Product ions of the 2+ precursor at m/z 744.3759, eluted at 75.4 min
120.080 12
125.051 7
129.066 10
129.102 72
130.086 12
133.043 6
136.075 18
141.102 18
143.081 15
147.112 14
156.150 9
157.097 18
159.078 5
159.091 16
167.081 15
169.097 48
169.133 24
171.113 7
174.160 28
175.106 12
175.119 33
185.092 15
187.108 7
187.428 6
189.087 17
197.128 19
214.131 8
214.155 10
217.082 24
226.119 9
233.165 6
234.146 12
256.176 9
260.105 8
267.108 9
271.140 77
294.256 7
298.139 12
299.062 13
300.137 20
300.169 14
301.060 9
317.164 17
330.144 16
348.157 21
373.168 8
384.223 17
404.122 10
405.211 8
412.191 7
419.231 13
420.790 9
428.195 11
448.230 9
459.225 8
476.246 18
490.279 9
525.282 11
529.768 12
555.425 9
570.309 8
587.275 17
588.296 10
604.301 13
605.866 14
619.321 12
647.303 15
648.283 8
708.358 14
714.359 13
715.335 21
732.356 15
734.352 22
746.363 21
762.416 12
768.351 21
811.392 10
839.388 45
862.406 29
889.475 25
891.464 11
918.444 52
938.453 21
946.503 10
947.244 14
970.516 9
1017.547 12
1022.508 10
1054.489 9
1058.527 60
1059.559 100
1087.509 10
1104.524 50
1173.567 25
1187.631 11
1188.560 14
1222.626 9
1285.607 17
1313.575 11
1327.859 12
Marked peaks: y1-H2O at 129.102 | y1-NH3 at 130.086 | b2 at 143.081 | y1 at 147.112 | imm. W at 159.091 | y2 at 234.146 | b3 at 271.140 | b4 at 384.223 | y4-NH3 at 459.225 | y4 at 476.246 | b5 at 570.309 | y5-NH3 at 587.275 | y5 at 604.301 | y6-H2O at 714.359 | y6-NH3 at 715.335 | y6 at 732.356 | y7 at 918.444 | y8-NH3 at 1087.509 | y8 at 1104.524
Putative peptide: AAQIWWQQNQSK
Confidence in the match: near certain, 99%
Modified residues: none; Molecular formula: C67H98N20O19; Monoisotopic mass: 1486.7317 Da; Precursor error: +3.7 ppm; Intensity explained: 27%; Measured neutral mass: 1486.737 Da

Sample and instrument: Proteins were cut into peptides with trypsin. Data were collected with HCD fragmentation on Q Exactive.